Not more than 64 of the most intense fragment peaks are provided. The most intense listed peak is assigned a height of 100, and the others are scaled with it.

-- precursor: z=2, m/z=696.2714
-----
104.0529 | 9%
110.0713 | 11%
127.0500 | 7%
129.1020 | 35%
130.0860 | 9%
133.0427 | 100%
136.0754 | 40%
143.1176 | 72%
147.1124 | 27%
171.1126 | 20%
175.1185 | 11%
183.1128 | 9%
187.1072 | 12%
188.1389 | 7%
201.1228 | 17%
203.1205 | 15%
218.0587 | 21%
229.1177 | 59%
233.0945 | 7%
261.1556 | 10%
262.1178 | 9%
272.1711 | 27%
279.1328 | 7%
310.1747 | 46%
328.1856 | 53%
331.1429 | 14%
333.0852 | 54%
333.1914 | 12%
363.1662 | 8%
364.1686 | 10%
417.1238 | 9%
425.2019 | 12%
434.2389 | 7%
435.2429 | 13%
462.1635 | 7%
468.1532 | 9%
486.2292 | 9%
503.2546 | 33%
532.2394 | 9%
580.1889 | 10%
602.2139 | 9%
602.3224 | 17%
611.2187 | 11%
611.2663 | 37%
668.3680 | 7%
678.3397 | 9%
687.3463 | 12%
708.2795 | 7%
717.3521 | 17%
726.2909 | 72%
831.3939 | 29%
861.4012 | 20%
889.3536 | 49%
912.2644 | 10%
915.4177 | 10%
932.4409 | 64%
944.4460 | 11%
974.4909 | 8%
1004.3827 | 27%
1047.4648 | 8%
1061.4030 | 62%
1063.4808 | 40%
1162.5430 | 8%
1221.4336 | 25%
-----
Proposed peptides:
1. GLC(+57.02)GDYN(+0.98)GEDYK - almost certain, 99%
Mods: carbamidomethylation on C3 and deamidation on N7
Molecular formula: C58H82N14O24S
Calculated monoisotopic mass: 1390.5347 Da
Backbone bonds with an ion: 9 of 11
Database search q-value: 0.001
Order not fixed by the main ion series: G1-L2, G8-E9
Fragment assignments: 129.1020 y1-H2O | 130.0860 y1-NH3 | 133.0427 imm. C(cam) | 136.0754 imm. Y | 143.1176 a2 | 147.1124 y1 | 171.1126 b2 | 310.1747 y2 | 331.1429 b3 | 333.0852 internal C(+57.02)GD | 417.1238 internal N(+0.98)GED | 425.2019 y3 | 602.2139 y10-H2O++ | 611.2187 y10++ | 611.2663 y5 | 708.2795 y6-H2O | 726.2909 y6 | 889.3536 y7 | 1004.3827 y8 | 1061.4030 y9 | 1221.4336 y10

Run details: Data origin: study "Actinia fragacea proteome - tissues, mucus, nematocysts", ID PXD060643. Taxonomy: Actinia fragacea. Recorded for this sample: material: nematocysts; extract: SDT buffer protein extract, trypsin digest. Protease: trypsin. Acquired on Q Exactive HF.